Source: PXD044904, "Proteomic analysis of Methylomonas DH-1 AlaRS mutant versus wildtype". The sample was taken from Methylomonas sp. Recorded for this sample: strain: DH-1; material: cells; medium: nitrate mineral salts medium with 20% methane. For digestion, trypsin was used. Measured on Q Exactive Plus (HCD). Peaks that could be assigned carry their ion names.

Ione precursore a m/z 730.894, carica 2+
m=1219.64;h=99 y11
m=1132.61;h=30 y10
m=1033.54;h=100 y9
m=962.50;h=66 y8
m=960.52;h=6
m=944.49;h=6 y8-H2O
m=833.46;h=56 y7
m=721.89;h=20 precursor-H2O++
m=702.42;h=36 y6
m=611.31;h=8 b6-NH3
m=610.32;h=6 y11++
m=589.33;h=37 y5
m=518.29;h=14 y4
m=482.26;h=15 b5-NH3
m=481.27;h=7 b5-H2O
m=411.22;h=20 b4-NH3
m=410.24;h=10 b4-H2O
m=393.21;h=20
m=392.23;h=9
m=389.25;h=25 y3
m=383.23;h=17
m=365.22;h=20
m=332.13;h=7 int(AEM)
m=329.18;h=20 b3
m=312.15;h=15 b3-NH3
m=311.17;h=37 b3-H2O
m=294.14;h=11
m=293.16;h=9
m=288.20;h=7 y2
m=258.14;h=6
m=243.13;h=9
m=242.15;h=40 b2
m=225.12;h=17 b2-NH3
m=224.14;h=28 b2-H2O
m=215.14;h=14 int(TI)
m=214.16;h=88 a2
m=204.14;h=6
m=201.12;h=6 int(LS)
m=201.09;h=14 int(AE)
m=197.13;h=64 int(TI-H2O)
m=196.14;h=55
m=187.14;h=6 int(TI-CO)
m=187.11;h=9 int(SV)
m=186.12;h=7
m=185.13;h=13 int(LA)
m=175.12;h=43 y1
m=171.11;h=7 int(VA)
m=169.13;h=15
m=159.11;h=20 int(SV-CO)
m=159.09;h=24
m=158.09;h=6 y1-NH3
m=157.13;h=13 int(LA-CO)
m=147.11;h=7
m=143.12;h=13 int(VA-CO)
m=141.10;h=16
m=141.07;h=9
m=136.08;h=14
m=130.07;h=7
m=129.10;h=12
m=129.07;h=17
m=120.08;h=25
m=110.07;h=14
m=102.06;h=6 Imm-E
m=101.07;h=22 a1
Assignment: QLSVAEMLAETIR
Chance of being right: 99%
Alternatives: -
Modifications: none; Molecular formula: C62H109N17O21S; Calculated mass: 1459.7705 Da; Share of listed intensity explained: 76%; Bonds covered: 11 of 12; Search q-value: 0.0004; Precursor neutral mass: 1459.773 Da; Stretches of unproven order: Q1-L2